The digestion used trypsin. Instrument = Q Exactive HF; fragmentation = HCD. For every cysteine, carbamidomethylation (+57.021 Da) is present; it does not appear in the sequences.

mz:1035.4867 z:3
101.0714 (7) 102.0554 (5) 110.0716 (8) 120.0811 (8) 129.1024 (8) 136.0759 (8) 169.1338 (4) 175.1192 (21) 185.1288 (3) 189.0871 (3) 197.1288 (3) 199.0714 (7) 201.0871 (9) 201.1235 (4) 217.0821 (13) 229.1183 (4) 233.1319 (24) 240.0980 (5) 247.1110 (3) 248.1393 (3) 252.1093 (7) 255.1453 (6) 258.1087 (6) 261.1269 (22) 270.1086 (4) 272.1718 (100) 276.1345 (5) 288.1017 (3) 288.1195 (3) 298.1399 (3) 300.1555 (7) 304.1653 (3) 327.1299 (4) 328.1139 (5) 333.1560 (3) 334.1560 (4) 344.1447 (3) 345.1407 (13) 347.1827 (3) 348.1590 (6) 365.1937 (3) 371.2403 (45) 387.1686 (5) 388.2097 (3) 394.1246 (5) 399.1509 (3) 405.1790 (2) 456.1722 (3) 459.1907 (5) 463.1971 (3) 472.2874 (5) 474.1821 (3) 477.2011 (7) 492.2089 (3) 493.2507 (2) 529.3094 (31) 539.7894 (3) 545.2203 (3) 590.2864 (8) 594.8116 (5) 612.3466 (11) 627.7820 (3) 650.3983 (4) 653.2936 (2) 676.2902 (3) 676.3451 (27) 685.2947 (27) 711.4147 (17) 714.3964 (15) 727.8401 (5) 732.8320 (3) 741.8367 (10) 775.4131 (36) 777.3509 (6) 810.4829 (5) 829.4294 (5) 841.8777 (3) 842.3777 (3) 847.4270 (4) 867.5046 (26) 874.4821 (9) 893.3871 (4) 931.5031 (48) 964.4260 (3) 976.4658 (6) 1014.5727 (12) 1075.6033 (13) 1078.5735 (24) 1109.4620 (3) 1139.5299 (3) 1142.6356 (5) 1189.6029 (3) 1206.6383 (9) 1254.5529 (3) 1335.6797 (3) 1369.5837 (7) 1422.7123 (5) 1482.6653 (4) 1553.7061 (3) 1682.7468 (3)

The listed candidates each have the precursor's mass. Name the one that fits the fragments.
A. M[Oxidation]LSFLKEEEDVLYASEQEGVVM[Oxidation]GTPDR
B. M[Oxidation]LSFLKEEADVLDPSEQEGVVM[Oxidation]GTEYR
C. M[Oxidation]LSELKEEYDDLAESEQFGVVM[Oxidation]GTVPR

M[Oxidation]LSELKEEYDDLAESEQFGVVM[Oxidation]GTVPR, labeled C.

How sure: secure
Peak identities: 272.1718 is y2 | 931.5031 is y9 | 371.2403 is y3 | 775.4131 is y7 | 529.3094 is y5 | 685.2947 is b11++ | 676.3451 is y6 | 867.5046 is y9-CH4SO | 233.1319 is a2 | 1078.5735 is y10 | 261.1269 is b2 | 175.1192 is y1 | 711.4147 is y7-CH4SO | 345.1407 is internal SEQ | 217.0821 is internal SE | 1014.5727 is y10-CH4SO | 612.3466 is y6-CH4SO | 741.8367 is b12++ | 874.4821 is y8 | 201.0871 is internal AE | 1206.6383 is y11 | 120.0811 is imm. F | 590.2864 is b5 | 136.0759 is imm. Y | 477.2011 is b4 | 1369.5837 is b11 | 199.0714 is internal SE-H2O | 101.0714 is imm. Q | 300.1555 is internal DLA | 258.1087 is internal EQ | 348.1590 is b3 | 777.3509 is b13++ | 976.4658 is b8 | 255.1453 is y2-NH3 | 102.0554 is imm. E | 240.0980 is internal EQ-H2O | 387.1686 is internal EQF-H2O | 1142.6356 is y11-CH4SO | 459.1907 is b4-H2O | 394.1246 is internal YDD | 594.8116 is y11-H2O++ | 472.2874 is y4 | 810.4829 is y8-CH4SO | 276.1345 is internal QF | 1422.7123 is y13 | 229.1183 is internal DL | 1482.6653 is b12 | 270.1086 is internal AES-H2O | 847.4270 is b7 | 201.1235 is internal LS | 327.1299 is internal SEQ-H2O | 1553.7061 is b13 | 1335.6797 is y12 | 1139.5299 is b9 | 288.1195 is internal AES | 189.0871 is internal SE-CO | 842.3777 is b14++ isotope | 388.2097 is y7++ | 248.1393 is internal QF-CO | 185.1288 is internal LA | 627.7820 is b10++ | 1254.5529 is b10 | 474.1821 is internal ESEQ | 539.7894 is y10++ | 676.2902 is b11-H2O++ | 492.2089 is internal SEQF | 247.1110 is internal VM[Oxidation] | 304.1653 is internal FGV | 333.1560 is internal QFG | 841.8777 is b14++ | 344.1447 is internal DDL | 197.1288 is b2-CH4SO | 1682.7468 is b14 | 1189.6029 is y11-NH3 | 732.8320 is b12-H2O++ | 405.1790 is internal EQF